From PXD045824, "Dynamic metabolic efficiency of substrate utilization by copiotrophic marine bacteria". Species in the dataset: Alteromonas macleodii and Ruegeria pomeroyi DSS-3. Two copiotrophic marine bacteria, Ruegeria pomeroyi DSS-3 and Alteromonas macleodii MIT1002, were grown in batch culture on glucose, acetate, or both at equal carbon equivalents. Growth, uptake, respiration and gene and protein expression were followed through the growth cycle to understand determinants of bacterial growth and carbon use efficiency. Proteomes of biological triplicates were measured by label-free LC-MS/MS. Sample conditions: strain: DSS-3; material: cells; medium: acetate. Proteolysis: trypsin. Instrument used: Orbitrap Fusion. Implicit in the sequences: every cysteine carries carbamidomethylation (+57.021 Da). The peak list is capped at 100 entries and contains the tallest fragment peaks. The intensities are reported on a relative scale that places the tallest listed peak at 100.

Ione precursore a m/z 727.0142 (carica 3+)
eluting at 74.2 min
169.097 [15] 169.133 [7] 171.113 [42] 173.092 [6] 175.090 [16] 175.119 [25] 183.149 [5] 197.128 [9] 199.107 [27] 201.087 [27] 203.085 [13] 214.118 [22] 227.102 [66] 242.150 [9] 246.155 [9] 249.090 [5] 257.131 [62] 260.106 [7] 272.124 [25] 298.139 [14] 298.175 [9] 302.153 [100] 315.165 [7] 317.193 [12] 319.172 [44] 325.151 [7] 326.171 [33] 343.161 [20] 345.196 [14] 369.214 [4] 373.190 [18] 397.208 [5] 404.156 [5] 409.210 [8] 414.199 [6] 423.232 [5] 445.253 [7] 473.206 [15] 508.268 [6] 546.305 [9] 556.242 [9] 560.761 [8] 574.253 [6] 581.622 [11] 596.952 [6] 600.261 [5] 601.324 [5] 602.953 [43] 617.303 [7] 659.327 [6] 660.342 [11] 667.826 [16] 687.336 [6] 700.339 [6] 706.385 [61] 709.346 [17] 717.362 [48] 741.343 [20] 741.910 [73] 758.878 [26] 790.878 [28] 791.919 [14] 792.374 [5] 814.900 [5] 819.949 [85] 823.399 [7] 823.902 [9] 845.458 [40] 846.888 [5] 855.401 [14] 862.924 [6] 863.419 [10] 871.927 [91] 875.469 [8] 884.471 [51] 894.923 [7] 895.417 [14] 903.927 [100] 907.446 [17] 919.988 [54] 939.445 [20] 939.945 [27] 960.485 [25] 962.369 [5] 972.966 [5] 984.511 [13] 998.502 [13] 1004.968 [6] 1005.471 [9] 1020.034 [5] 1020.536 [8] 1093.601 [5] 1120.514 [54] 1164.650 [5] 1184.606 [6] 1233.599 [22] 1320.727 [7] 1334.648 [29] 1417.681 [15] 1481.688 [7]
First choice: GLMAPEVM(ox)TLCDKGNTQAAR - near certain, 99%
Chemical formula: C88H151N27O31S3 | Error: -1.1 ppm | Share of listed intensity explained: 52% | Bond coverage: 17 of 19 | From protein: Isobutyryl-CoA dehydrogenase (SPO0693, Q5LVK7) | Location: 139-158 | Stretches of unproven order: G1-L2, N15-T16
Fragment matches: 302.153 (b3), 903.927 (y16^2), 871.927 (y16-CH4SO^2), 1120.514 (y10), 717.362 (y7), 171.113 (b2), 845.458 (y8), 326.171 (internal PEV), 1334.648 (y12), 790.878 (y14^2), 939.945 (y17^2+i), 758.878 (y14-CH4SO^2), 175.119 (y1), 960.485 (y9), 1233.599 (y11), 939.445 (y17^2), 741.343 (y13^2), 373.190 (b4), 709.346 (y13-CH4SO^2), 907.446 (y17-CH4SO^2), 667.826 (y12^2), 473.206 (internal PEVM(ox)), 1417.681 (y13-CH4SO), 298.139 (internal APE), 345.196 (a4), 895.417 (y16-NH3^2), 855.401 (y15^2), 317.193 (y3), 660.342 (y6), 823.902 (y15-CH4SO^2+i), 246.155 (y2), 1005.471 (y18^2+i), 560.761 (y10^2), 1481.688 (y13), 823.399 (y15-CH4SO^2), 445.253 (y4), 617.303 (y11^2), 894.923 (y16-H2O^2), 574.253 (internal PEVM(ox)T), 1004.968 (y18^2), 700.339 (y7-NH3), 687.336 (internal PEVM(ox)TL), 846.888 (y15-NH3^2), 423.232 (y8^2), 404.156 (internal CDK), 972.966 (y18-CH4SO^2), 397.208 (internal APEV)